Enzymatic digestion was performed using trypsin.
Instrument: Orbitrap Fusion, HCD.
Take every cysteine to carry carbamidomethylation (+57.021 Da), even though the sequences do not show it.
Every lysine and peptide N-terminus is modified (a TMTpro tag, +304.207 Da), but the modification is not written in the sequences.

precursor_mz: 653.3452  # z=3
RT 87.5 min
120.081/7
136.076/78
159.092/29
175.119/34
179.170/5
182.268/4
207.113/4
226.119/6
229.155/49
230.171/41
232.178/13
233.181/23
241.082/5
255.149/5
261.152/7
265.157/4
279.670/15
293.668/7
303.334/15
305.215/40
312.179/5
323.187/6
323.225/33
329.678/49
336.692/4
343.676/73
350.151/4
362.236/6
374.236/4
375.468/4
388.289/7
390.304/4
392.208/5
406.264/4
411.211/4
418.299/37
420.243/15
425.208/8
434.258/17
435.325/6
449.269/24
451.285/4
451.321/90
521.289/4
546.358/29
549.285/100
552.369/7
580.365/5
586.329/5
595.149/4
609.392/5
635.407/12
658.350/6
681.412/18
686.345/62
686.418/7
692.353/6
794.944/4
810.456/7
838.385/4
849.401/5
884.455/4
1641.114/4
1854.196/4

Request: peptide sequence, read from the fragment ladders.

Given a precursor m/z of 653.3452 and a charge of 3+, the neutral mass equals 1957.014 Da.

Series: y; read from: C-terminus; start: water plus a proton (19.018):
y1 451.321: +432.303 = K(+304.21)
y2 580.365: +129.044 = E
y3 681.412: +101.047 = T
y4 810.456: +129.044 = E
The whole peptide (MH+) lies 1147.57 above the last y ion, matching a gap, left open

b series, read from the N-terminus, beginning at a proton (1.007):
b1 434.258: +433.251 = E with the terminal +304.21
b2 549.285: +115.027 = D
b3 686.345: +137.060 = H
b4 849.401: +163.056 = Y

Across the two ladders, b 849.401 to the complement of y 810.456: 299.17 = tentatively L/I + W, order unknown

So far the sequence reads EDHY<299.17>ETEK, with masses in place of the unread parts.

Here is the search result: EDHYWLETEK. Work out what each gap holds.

WL weighs 299.163, for the gap of 299.17.
Total: 1957.008 Da calculated, 1957.014 Da from the precursor.

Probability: 0.99
Explained peaks: y1 = 451.321, y2 = 580.365, y3 = 681.412, y4 = 810.456, b1 = 434.258, b2 = 549.285, b3 = 686.345, b3 2+ = 343.676, b4 = 849.401, b4 2+ = 425.208, a1 = 406.264, a2 = 521.289, a3 = 658.350, int(YW) = 350.151, immonium Y = 136.076, immonium W = 159.092, intact tag = 305.215